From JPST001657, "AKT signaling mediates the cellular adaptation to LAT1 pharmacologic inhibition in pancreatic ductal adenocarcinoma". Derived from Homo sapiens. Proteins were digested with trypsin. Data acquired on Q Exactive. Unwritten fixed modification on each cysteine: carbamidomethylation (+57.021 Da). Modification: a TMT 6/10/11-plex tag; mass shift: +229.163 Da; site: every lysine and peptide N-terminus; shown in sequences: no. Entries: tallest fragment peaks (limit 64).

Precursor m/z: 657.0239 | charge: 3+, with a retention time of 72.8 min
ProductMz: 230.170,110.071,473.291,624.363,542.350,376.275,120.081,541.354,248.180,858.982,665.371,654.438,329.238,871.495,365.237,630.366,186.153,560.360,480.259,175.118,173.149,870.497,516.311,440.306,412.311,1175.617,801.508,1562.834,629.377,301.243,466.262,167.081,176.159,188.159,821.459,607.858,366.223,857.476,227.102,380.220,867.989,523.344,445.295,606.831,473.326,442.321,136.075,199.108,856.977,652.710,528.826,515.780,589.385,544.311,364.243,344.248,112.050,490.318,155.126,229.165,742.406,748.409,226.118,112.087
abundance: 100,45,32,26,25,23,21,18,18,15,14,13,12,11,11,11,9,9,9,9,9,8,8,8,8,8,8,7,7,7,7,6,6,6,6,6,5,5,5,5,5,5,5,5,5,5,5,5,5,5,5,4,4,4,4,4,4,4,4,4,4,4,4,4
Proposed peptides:
#1 PITIFQERDPS(+79.97)K	99%
Theoretical neutral mass: 1968.0487 Da
Intensity explained: 43%
From protein: Glyceraldehyde-3-phosphate dehydrogenase (GAPDH, P04406)
Residues: 73-84
Neutral mass: 1968.050 Da
Termini: one end was not made by the enzyme
Fragment assignments: 230.17 [intact tag]; 624.36 [parent-H3PO4+++]; 542.35 [y3-H3PO4]; 376.28 [y1]; 120.08 [Imm-F]; 541.35 [b3]; 665.37 [b9++]; 654.44 [b4]; 440.31 [b2]; 412.31 [a2]; 801.51 [b5]; 607.86 [b8++]; 523.34 [b3-H2O]; 445.30 [y2-H3PO4]; 748.41 [b11-H3PO4++]; 112.09 [Imm-R-NH3]